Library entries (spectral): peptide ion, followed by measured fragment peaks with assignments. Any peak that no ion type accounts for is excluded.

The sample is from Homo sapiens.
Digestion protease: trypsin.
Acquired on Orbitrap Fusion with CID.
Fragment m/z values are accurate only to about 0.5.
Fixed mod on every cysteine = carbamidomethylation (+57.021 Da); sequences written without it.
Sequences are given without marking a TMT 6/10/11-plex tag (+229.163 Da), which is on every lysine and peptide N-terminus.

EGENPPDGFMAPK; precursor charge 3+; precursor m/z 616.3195
237.3; 72 <y2^2+>
272.8; 28 <y3^2+>
473.7; 911 <y2>
544.5; 226 <y3>
545.5; 39 <y3 isotope>
587.0; 404 <b9^2+>
595.0; 128 <y9^2+>
643.5; 96 <b10-H2O^2+ or y10-NH3^2+>
659.3; 136 <b4>
660.4; 20 <b4 isotope>
675.4; 84 <y4>
676.3; 20 <y4 isotope>
679.3; 85 <b11-H2O^2+ or b11-NH3^2+>
688.1; 999 <b11^2+>
716.5; 56 <y11^2+>
1374.5; 22 <b11>
Certainty: confident, 99%

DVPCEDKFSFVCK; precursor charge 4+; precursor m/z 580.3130
268.8; 140 <y2^2+>
318.4; 184 <y3^2+>
376.3; 360 <y1>
392.0; 112 <y4^2+>
444.3; 71 <b2>
513.2; 253 <a3>
536.3; 819 <y2>
635.3; 277 <y3>
636.3; 87 <y3 isotope>
652.1; 609 <b7^2+>
725.8; 337 <b8^2+>
760.1; 439 <b9-H2O^2+>
769.4; 240 <b9^2+>
782.3; 66 <y4>
842.8; 999 <b10^2+>
892.3; 302 <b11^2+>
Certainty: fairly confident, 90%

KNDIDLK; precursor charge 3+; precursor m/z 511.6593
376.3; 100 <y1>
409.0; 999 <b3^2+>
465.5; 97 <b4^2+>
489.3; 403 <y2>
490.3; 119 <y2 isotope>
506.0; 356 <prec-H2O^3+>
523.1; 479 <b5^2+>
579.8; 91 <b6^2+>
604.3; 80 <y3>
717.4; 200 <y4>
718.6; 108 <y4 isotope>
Certainty: confident, 99%